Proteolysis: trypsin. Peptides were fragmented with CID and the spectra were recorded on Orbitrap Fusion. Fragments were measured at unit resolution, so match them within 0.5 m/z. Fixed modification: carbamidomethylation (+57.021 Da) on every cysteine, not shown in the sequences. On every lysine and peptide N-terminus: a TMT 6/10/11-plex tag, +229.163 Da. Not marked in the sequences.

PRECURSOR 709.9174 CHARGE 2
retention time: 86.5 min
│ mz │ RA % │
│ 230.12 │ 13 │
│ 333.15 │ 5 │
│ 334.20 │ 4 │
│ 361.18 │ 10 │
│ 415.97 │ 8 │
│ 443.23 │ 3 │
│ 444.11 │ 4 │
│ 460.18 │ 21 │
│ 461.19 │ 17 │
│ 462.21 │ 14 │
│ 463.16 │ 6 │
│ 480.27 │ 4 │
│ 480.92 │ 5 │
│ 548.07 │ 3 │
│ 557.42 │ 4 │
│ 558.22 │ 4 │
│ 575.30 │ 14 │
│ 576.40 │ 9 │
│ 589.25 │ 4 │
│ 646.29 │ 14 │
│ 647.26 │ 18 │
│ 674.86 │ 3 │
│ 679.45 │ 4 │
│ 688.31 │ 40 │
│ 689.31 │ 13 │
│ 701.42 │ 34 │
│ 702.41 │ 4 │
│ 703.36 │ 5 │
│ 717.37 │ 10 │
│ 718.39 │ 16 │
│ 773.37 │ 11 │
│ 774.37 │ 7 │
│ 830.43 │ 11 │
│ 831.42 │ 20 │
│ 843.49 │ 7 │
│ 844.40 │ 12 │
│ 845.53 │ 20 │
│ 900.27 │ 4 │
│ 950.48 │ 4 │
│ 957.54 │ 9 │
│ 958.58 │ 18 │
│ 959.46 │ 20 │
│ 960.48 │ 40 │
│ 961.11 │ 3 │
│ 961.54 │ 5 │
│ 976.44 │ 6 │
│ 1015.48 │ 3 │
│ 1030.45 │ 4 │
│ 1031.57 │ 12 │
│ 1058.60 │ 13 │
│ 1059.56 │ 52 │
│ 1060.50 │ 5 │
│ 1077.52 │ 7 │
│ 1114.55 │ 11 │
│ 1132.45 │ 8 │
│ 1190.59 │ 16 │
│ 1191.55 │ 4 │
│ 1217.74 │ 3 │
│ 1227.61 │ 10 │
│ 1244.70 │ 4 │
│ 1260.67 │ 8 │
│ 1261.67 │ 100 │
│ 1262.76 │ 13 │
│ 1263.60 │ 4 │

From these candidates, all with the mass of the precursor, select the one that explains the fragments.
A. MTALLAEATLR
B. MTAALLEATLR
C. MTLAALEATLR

Answer C: MTLAALEATLR. The b and y ion matches total 13 for A, 13 for B and 16 for C.

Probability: 0.99
Fragment ions:
* 333.15 = a1+
* 361.18 = b1+
* 443.23 = y4-NH3+
* 444.11 = b2-H2O+
* 460.18 = y4+
* 462.21 = b2+
* 558.22 = b3-NH3+
* 575.30 = b3+
* 589.25 = y5+
* 646.29 = b4+
* 717.37 = b5+
* 773.37 = y7+
* 774.37 = y7+ M+1
* 830.43 = b6+
* 844.40 = y8+
* 957.54 = y9+
* 959.46 = b7+
* 1030.45 = b8+
* 1058.60 = y10+
* 1244.70 = b10+